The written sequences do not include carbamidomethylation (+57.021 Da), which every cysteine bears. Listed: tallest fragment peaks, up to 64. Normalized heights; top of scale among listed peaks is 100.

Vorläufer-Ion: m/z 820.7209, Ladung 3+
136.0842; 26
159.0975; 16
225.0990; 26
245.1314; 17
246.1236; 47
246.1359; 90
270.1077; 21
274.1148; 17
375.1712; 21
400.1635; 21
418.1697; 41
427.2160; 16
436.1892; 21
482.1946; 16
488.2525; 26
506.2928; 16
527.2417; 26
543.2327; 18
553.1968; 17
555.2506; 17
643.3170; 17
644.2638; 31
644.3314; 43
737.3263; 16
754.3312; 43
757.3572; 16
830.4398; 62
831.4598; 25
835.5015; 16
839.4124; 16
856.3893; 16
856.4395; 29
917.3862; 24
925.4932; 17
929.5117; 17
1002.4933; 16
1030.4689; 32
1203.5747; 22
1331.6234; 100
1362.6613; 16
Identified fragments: {"y12+": 1331.6234, "y7+": 830.4398, "a2+": 246.1236, "y5+": 644.3314, "b7+": 754.3312, "y3+": 418.1697, "b9+": 1030.4689, "internal-PGDPNY": 644.2638, "internal-PNYL": 488.2525, "b8+": 917.3862, "y10+": 1203.5747, "internal-PGD": 270.1077, "y3-H2O+": 400.1635, "b5+": 543.2327, "y8+": 929.5117}
Suggested sequence: CLPGDPNYLVGANCVSVLIDHF - 90%
Theoretical neutral mass: 2459.1614 Da; Explained intensity: 51%; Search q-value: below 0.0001; Order not shown by the fragments: C1-D5, P6-N7, G11-A12, N13-C14, S16-V17, D20-F22

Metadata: Origin (species): Homo sapiens. Digestion enzyme: trypsin. Analysis was carried out on TripleTOF 5600.